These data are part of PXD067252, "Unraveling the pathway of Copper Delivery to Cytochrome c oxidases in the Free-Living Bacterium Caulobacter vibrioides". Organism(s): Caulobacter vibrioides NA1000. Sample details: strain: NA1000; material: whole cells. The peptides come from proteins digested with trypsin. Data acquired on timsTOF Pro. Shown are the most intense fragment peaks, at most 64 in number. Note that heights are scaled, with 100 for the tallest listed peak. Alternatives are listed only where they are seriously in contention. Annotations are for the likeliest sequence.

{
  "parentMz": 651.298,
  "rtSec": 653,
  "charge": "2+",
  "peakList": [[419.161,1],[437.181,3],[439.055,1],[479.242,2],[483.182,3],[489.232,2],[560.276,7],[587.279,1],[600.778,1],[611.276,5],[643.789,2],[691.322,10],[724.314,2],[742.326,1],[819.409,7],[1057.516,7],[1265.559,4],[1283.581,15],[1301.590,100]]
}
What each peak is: 483.182 b(4); 560.276 y(5); 611.276 b(5); 691.322 y(6); 724.314 b(6)-H2O; 742.326 b(6); 819.409 y(7); 1057.516 y(9); 1301.590 precursor
Peptide call: EDTHKMAEANR (confidence 0.99)
Theoretical neutral mass: 1300.5830 Da
Intensity explained: 81%
Backbone bonds with an ion: 4 of 10
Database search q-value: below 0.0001
From protein: Small ribosomal subunit protein uS7 (rpsG, B8H415)
Residues: 140-150
Precursor neutral mass: 1300.581 Da
Residues the ladder does not order: E1-D2, T3-H4, A7-R11